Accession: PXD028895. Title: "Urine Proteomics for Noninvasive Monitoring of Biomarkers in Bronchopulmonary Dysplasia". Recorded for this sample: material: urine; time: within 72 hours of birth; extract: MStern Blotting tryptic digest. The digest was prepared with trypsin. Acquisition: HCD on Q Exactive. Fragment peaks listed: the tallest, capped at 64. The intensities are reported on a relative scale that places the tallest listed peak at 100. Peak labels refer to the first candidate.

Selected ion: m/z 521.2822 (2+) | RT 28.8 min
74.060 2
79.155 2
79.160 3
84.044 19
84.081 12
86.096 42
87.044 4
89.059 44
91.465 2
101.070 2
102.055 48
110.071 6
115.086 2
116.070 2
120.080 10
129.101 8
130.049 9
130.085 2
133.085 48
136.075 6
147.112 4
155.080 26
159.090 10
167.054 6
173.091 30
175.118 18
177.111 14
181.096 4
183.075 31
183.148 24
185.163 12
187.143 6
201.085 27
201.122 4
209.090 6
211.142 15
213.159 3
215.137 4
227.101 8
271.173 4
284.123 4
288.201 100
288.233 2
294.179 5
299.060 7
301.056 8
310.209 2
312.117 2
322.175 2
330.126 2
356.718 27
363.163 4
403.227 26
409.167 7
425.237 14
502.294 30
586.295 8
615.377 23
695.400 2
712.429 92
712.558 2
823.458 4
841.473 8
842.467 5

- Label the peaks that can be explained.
  84.044	imm(E-H2O)
86.096	imm(L/I)
102.055	a1
173.091	a2
175.118	y1
183.075	b2-H2O
183.148	PL-CO internal
185.163	LV-CO internal
201.085	b2
209.090	EP-H2O internal
211.142	PL internal
213.159	LV internal
227.101	EP internal
271.173	y2-NH3
288.201	y2
310.209	PLV internal
312.117	b3-H2O
330.126	b3
356.718	y6 2+
403.227	y3
409.167	b4-H2O
425.237	PLVD internal
502.294	y4
615.377	y5
695.400	y6-NH3
712.429	y6
823.458	y7-H2O
841.473	y7

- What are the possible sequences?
  #1 EAEPLVDIR - 0.99

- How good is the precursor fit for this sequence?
  The calculated m/z equals 521.2824; accordingly, the error equals -0.4 ppm.